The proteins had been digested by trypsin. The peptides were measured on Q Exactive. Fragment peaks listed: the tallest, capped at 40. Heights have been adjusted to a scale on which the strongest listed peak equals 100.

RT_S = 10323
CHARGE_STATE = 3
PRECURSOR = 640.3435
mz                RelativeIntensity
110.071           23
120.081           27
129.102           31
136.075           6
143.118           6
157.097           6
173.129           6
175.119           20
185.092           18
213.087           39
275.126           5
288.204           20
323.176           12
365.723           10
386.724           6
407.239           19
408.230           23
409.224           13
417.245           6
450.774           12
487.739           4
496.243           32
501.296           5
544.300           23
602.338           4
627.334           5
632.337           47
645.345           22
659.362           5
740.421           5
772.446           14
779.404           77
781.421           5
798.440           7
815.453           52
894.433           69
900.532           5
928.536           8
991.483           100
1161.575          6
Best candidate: [Carbamyl]-ILHHTIGLPDFSQELR, 90%
Theoretical neutral mass: 1918.0061 Da
Error: +1.3 ppm
Explained intensity: 86%
Bond coverage: 12 of 15
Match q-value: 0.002
Stretches of unproven order: L2-H3, I6-G7, S12-Q13
Matched peaks:
| m/z | ion |
|---|---|
| 110.071 | imm. H |
| 120.081 | imm. F |
| 129.102 | a1 |
| 157.097 | b1 |
| 175.119 | y1 |
| 185.092 | int. PD-CO |
| 213.087 | int. PD |
| 275.126 | int. HH |
| 288.204 | y2 |
| 323.176 | b5^2 |
| 407.239 | b3 |
| 408.230 | b7^2 |
| 417.245 | y3 |
| 496.243 | y8^2 |
| 544.300 | b4 |
| 627.334 | b5-H2O |
| 632.337 | y5 |
| 645.345 | b5 |
| 740.421 | b6-H2O |
| 779.404 | y6 |
| 815.453 | b7 |
| 894.433 | y7 |
| 928.536 | b8 |
| 991.483 | y8 |